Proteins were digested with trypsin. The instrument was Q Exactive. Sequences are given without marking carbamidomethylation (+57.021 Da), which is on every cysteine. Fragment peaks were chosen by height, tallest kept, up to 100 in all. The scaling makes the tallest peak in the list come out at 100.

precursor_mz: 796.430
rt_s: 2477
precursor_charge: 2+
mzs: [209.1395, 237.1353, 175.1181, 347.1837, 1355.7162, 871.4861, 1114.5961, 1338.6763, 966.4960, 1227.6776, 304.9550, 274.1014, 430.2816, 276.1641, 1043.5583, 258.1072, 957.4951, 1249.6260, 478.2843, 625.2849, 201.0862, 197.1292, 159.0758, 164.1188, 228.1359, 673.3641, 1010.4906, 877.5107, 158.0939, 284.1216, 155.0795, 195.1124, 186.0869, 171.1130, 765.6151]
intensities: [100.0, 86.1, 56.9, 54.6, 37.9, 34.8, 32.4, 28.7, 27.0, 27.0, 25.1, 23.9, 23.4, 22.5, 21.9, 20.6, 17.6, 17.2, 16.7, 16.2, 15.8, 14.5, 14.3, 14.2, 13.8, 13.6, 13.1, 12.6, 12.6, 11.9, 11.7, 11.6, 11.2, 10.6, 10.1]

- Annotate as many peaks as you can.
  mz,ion
175.1181,y1+
430.2816,y4+
673.3641,y7+
871.4861,y9+
1043.5583,y11+
1114.5961,y12+
1227.6776,y13+
1355.7162,y14+
237.1353,b2+
478.2843,b4+
158.0939,y1-NH3+
1338.6763,y14-NH3+
347.1837,b3-H2O+
209.1395,a2+
228.1359,internal VQ
258.1072,internal ADA

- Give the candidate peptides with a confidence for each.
  HVQLAGDVVGADALAR, probability 99%

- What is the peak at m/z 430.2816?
  m/z 430.2816 represents y4+, namely the last 4 residues (ALAR), charge 1+.

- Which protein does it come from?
  Phosphoglycerate kinase (pgk, P9WID1), residues 91 to 106.

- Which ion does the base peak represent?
  The ion observed at m/z 209.1395 is a2+. It represents the first 2 residues (HV), charge 1+, minus CO.